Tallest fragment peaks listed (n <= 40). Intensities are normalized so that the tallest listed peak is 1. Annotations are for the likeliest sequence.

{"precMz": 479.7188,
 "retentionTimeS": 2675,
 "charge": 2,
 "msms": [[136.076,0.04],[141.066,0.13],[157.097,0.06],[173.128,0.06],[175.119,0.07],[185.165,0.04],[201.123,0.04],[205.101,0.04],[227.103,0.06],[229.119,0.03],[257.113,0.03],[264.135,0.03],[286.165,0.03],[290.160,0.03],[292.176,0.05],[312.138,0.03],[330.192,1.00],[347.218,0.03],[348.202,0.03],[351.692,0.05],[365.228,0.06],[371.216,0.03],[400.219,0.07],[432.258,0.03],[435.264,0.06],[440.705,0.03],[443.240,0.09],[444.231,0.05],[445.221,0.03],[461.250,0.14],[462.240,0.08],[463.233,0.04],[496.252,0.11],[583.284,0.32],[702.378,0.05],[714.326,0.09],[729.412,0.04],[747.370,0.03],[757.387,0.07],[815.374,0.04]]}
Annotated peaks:
583.284  y5
496.252  y4
714.326  y6
175.119  y1
227.103  b2-H2O
136.076  immonium Y
815.374  y7
Top hit: (ac)-TTMSGYTR (prob. 99%)
Modified residues: acetylation on the N-terminus
Monoisotopic mass: 957.4226 Da
Backbone bonds with an ion: 5 of 7
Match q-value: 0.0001
From protein: Transcriptional regulatory protein TrcR (trcR, L7N689)
Protein's organism: Mycobacterium tuberculosis
Precursor neutral mass: 957.423 Da
Order taken from the database: G5-T7

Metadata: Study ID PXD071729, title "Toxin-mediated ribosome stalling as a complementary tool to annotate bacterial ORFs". Sample species: Mycobacterium tuberculosis H37Rv. The peptides come from proteins digested with trypsin. The instrument used was Orbitrap Eclipse.